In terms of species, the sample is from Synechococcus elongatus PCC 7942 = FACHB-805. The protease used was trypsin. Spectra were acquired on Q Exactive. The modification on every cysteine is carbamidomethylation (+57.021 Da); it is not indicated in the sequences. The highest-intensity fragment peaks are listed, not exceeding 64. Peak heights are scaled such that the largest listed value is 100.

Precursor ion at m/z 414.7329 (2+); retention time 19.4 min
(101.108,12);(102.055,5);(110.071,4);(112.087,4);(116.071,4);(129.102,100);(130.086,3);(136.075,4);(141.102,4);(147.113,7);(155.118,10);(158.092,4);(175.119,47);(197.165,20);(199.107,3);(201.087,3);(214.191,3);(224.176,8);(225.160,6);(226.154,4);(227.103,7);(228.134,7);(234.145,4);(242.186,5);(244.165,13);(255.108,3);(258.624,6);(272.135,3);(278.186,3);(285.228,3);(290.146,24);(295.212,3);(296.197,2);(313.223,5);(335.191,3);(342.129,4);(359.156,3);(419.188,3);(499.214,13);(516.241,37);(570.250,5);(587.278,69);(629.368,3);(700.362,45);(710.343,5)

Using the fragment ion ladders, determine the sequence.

A precursor at m/z 414.7329 with charge 2+ means a neutral mass of 827.451 Da.

y-ion series, C-terminus onward, starting at 19.018 (water plus a proton):
y1 175.119: +156.101 = R
y2 290.146: +115.027 = D
y3 419.188: +129.042 = E
y4 516.241: +97.053 = P
y5 587.278: +71.037 = A
y6 700.362: +113.084 = L/I
The last y ion falls 128.10 short of MH+, which corresponds to K

Reading from the N-terminal end, the b series starts at a proton (1.007):
b2 242.186: +241.179 = possibly K + L/I
b3 313.223: +71.037 = A

Result: KLAPEDR, 827.450 Da (calculated). Caveat: nothing in these steps tells L from I.

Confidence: almost certain, 99%
Ion assignments: {"101.108": "a1", "102.055": "Imm-E", "112.087": "Imm-R-NH3", "158.092": "y1-NH3", "175.119": "y1", "199.107": "int PE-CO", "214.191": "a2", "224.176": "b2-H2O", "225.160": "b2-NH3", "227.103": "int PE", "242.186": "b2", "258.624": "y4++", "272.135": "y2-H2O", "285.228": "a3", "290.146": "y2", "295.212": "b3-H2O", "296.197": "b3-NH3", "313.223": "b3", "342.129": "int PED", "419.188": "y3", "499.214": "y4-NH3", "516.241": "y4", "570.250": "y5-NH3", "587.278": "y5", "700.362": "y6"}